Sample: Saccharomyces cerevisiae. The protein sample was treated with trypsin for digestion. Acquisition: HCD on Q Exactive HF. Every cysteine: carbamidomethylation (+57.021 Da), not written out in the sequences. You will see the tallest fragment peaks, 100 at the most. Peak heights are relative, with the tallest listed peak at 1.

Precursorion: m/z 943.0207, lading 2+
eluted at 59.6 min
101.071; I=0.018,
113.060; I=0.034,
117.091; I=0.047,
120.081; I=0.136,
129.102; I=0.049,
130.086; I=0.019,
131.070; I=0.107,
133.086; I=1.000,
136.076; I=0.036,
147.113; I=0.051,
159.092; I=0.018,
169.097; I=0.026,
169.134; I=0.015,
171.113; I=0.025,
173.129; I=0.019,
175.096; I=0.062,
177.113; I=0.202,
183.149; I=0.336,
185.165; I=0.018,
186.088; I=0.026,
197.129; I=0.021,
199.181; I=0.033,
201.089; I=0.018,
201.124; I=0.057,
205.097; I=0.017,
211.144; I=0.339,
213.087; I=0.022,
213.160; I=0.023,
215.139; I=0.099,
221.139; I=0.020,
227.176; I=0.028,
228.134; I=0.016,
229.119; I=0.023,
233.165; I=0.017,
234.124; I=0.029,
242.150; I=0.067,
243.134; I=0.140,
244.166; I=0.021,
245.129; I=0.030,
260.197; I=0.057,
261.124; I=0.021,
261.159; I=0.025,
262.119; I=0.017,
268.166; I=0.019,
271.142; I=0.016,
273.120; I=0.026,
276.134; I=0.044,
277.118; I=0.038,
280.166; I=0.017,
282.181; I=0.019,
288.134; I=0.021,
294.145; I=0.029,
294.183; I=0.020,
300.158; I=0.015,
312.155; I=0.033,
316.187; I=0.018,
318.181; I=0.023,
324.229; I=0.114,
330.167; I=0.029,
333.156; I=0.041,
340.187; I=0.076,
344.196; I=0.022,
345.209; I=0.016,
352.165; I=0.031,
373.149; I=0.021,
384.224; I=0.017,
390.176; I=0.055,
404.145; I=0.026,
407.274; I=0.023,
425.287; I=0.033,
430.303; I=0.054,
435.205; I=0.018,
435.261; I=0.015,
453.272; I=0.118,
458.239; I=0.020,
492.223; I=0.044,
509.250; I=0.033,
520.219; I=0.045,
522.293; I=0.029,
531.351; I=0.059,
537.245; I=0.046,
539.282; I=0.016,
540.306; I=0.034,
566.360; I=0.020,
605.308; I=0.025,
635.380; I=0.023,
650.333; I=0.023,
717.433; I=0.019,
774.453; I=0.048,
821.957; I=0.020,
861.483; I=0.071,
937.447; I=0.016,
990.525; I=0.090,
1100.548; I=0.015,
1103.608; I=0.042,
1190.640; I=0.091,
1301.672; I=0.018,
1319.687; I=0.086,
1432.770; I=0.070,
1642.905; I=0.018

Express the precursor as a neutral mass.
Using (m/z − 1.00728) × 2, the mass is 1884.027 Da.

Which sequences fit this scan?
#1 IEPIIESIESGWTGILK - 99%

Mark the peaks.
147.113 y1 | 260.197 y2 | 430.303 y4 | 531.351 y5 | 717.433 y6 | 774.453 y7 | 861.483 y8 | 990.525 y9 | 1103.608 y10 | 1190.640 y11 | 1319.687 y12 | 1432.770 y13 | 1642.905 y15 | 821.957 y15^2+ | 243.134 b2 | 340.187 b3 | 453.272 b4 | 566.360 b5 | 129.102 y1-H2O | 130.086 y1-NH3 | 1301.672 y12-H2O | 435.261 b4-H2O | 215.139 a2 | 312.155 internal-IES-H2O | 324.229 internal-PII | 330.167 internal-IES | 458.239 internal-WTGI | 540.306 internal-PIIES | 159.092 immonium W